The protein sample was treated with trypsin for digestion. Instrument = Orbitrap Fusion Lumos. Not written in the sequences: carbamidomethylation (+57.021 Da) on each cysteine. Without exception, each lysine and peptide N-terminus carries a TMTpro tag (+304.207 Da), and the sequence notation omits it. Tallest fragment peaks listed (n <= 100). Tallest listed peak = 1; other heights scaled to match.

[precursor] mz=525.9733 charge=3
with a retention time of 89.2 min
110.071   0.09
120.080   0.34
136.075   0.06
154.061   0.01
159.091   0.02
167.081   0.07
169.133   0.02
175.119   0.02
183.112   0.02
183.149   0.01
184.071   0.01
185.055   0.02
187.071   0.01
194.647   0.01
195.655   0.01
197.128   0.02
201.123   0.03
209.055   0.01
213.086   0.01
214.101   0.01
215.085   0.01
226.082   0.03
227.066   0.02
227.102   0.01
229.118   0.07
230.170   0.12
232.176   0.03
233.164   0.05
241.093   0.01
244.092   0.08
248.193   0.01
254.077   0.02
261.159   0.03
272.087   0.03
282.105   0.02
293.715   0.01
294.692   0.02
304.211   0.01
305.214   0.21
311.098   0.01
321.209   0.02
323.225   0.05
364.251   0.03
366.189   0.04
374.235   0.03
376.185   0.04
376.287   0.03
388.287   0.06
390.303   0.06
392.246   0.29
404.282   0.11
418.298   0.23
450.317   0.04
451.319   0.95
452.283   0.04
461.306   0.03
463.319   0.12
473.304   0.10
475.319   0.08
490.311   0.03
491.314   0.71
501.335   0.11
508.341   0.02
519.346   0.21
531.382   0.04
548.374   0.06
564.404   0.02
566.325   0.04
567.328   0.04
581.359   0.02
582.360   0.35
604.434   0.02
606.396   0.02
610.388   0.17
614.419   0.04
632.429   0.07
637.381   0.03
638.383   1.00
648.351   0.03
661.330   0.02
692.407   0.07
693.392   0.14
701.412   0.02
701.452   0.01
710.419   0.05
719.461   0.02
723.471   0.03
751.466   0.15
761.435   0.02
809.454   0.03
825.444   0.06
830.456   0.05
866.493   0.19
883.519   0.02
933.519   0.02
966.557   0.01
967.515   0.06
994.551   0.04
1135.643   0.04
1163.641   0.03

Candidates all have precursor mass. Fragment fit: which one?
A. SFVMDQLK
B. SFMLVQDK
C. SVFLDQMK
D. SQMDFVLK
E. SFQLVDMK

Choose C, SVFLDQMK. Matched b and y ions per candidate: 4 for A, 2 for B, 10 for C, 3 for D and 4 for E.

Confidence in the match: near certain
Assignments: 120.080 = imm. F; 201.123 = internal LD-28; 229.118 = internal LD; 233.164 = internal FL-28; 244.092 = internal DQ; 261.159 = internal FL; 305.214 = tag ion; 364.251 = a1; 376.185 = internal FLD; 392.246 = b1; 451.319 = y1; 463.319 = a2; 473.304 = b2-18; 491.314 = b2; 582.360 = y2; 610.388 = a3; 638.383 = b3; 692.407 = y3-18; 693.392 = y3-17; 710.419 = y3; 723.471 = a4; 751.466 = b4; 825.444 = y4; 866.493 = b5; 966.557 = a6; 994.551 = b6